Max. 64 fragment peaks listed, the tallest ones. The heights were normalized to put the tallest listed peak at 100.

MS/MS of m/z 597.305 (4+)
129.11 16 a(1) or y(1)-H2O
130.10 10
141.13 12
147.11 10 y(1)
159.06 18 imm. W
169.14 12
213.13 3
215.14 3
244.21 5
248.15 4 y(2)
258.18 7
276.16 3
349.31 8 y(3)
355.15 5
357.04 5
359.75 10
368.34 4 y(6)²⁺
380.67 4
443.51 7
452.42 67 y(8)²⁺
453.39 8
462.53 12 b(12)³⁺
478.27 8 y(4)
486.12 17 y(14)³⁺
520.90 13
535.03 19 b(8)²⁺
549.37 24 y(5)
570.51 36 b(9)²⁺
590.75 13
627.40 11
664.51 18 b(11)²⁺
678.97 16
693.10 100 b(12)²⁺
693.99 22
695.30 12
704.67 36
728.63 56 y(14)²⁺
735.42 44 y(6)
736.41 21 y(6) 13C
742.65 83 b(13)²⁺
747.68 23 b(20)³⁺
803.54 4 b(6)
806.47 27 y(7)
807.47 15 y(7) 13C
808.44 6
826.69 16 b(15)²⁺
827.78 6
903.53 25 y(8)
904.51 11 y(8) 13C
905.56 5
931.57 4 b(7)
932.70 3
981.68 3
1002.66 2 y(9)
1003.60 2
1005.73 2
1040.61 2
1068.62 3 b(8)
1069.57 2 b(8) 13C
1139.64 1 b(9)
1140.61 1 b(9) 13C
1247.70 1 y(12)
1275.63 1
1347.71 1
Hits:
#1 RLKEEFQHAMGGVPAWAETTK (prob. 99%)
Modified residues: none; Elemental formula: C106H164N30O31S; Explained intensity: 74%; Protein match: U3 small nucleolar RNA-associated protein 18 homolog (UTP18, Q9Y5J1); Protein positions: 181-201; Measured neutral mass: 2385.191 Da

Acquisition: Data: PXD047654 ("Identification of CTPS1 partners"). This sample is of Homo sapiens origin. Conditions of this sample: strain: HEK293T; material: cells; extract: GFP-Trap immunoprecipitate, on-bead tryptic digest. The proteins were cleaved with trypsin. The peptide ions were fragmented by HCD; the mass spectrometer was Orbitrap Fusion. Fragment masses are of low resolution, good to about 0.5 m/z.